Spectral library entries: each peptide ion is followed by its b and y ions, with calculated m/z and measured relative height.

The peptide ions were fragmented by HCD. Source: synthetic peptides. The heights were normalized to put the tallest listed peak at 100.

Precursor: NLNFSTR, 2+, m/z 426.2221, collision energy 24
175.119	2	y1
228.134	25	b2
255.637	1	y4 2+
276.167	3	y2
312.659	1	y5 2+
342.177	4	b3
363.199	13	y3
369.201	3	y6 2+
489.246	1	b4
510.267	26	y4
624.310	100	y5
737.394	3	y6

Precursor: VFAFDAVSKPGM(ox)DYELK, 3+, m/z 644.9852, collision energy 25
147.113	3	y1
247.144	59	b2
260.197	8	y2
318.181	24	b3
389.239	1	y3
465.250	2	b4
483.258	1	b9 2+
484.723	4	y8 2+
548.771	3	y9 2+
552.303	4	y4
560.295	1	b11 2+
580.277	2	b5
592.287	9	y10 2+
633.813	1	b12 2+
641.821	10	y11 2+
651.314	2	b6
667.330	1	y5
677.340	17	y12 2+
734.853	31	y13 2+
750.382	1	b7
808.387	39	y14 2+
814.365	1	y6
837.414	1	b8
843.906	100	y15 2+
871.387	1	y7
917.440	18	y16 2+
965.509	1	b9
968.439	15	y8
1096.534	1	y9
1119.583	1	b11
1183.566	4	y10
1282.635	1	y11
1353.672	1	y12
1468.699	1	y13

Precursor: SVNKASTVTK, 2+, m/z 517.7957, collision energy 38
147.113	84	y1
187.108	61	b2
248.160	87	y2
301.151	11	b3
347.229	19	y3
367.724	12	y7 2+
424.745	26	y8 2+
429.246	7	b4
448.277	19	y4
474.280	8	y9 2+
500.283	23	b5
535.309	48	y5
606.346	100	y6
688.362	19	b7
734.441	41	y7
787.431	8	b8
848.484	75	y8

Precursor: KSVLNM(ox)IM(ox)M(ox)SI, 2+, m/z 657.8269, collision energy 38
132.102	39	y1
216.134	19	b2
219.134	57	y2
315.203	33	b3
345.186	86	b6 2+
366.169	38	y3
401.728	11	b7 2+
428.287	53	b4
475.246	27	b8 2+
513.205	38	y4
542.330	38	b5
689.365	100	b6
802.449	76	b7
949.485	32	b8

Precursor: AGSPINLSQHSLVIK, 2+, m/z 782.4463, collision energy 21
147.113	14	y1
216.098	3	b3
260.197	28	y2
359.265	10	y3
426.235	6	b5
472.349	3	y4
540.278	4	b6
559.381	6	y5
569.833	3	y10 2+
603.317	5	b12 2+
652.852	19	b13 2+
653.362	27	b7
674.901	100	y12 2+
696.440	10	y6
709.394	16	b14 2+
718.417	28	y13 2+
740.394	4	b8
824.499	7	y7
868.452	4	b9
911.531	34	y8
1005.511	5	b10
1024.615	9	y9
1138.658	20	y10
1205.627	7	b12
1251.742	3	y11
1304.696	26	b13
1348.795	3	y12
1417.780	14	b14

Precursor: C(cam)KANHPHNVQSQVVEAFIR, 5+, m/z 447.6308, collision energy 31
175.119	42	y1
218.139	4	y3 2+
288.203	19	y2
320.480	2	b8 3+
396.189	24	b10 3+
423.195	11	b7 2+
425.200	23	b11 3+
435.271	31	y3
480.217	22	b8 2+
500.909	3	b13 3+
506.309	54	y4
529.751	44	b9 2+
593.780	46	b10 2+
611.272	10	b5
635.351	100	y5
637.296	18	b11 2+
649.338	11	y17 3+
701.326	38	b12 2+
734.420	16	y6
750.860	4	b13 2+
1058.495	3	b9

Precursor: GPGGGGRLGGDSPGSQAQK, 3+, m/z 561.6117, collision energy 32
147.113	7	y1
155.081	19	b2
212.103	7	b3
269.124	4	b4
275.171	5	y2
326.146	1	b5
346.208	3	y3
355.191	1	b9 2+
358.190	13	y7 2+
401.706	2	y8 2+
441.215	3	b11 2+
474.267	1	y4
484.731	2	b12 2+
533.257	2	b13 2+
539.268	1	b7
561.768	14	b14 2+
605.284	1	b15 2+
618.321	6	y6
669.313	3	b16 2+
679.345	3	y14 2+
707.855	10	y15 2+
709.374	2	b9
715.373	14	y7
736.366	21	y16 2+
764.877	100	y17 2+
766.395	8	b10
802.405	6	y8
881.422	4	b11
968.454	4	b12

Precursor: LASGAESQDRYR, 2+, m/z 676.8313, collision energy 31
175.119	37	y1
185.128	38	b2
272.160	8	b3
329.182	5	b4
338.182	25	y2
400.219	9	b5
412.704	46	y6 2+
494.283	100	y3
512.744	5	y8 2+
529.262	11	b6
541.255	17	y9 2+
584.771	53	y10 2+
589.775	2	b11 2+
609.310	4	y4
616.294	3	b7
620.289	38	y11 2+
737.369	2	y5
744.352	2	b8
824.401	8	y6
859.379	27	b9
953.444	2	y7
1015.480	11	b10
1024.481	2	y8
1081.502	2	y9
1168.534	7	y10
1178.544	15	b11

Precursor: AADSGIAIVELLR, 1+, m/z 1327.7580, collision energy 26
175.119	8	y1
401.287	13	y3
515.246	3	b6
586.283	7	b7
629.398	1	y5
699.367	7	b8
742.482	2	y6
798.436	6	b9
813.519	2	y7
927.478	6	b10
983.625	3	y9
1040.562	7	b11
1070.657	100	y10
1153.646	5	b12
1185.684	8	y11

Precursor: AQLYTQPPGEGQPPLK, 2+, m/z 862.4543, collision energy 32
147.113	1	y1
200.103	43	b2
260.197	1	y2
313.187	32	b3
357.250	4	y3
454.302	45	y4
461.753	3	y9 2+
476.250	5	b4
510.280	12	y10 2+
577.298	5	b5
582.361	1	y5
639.382	7	y6
705.357	2	b6
706.364	1	y13 2+
768.425	1	y7
802.409	1	b7
825.446	7	y8
922.499	15	y9
1019.552	100	y10
1147.611	2	y11
1248.658	7	y12
1270.606	1	b12
1411.722	3	y13
1524.806	1	y14

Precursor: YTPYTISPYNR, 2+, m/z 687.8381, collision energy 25
175.119	1	y1
265.118	8	b2
289.162	1	y2
362.171	6	b3
452.225	1	y3
507.256	1	y8 2+
525.234	1	b4
549.278	8	y4
555.783	100	y9 2+
606.306	5	y10 2+
626.282	1	b5
636.310	18	y5
739.366	1	b6
749.394	9	y6
826.398	1	b7
850.442	18	y7
1013.505	5	y8
1110.558	20	y9
1211.605	1	y10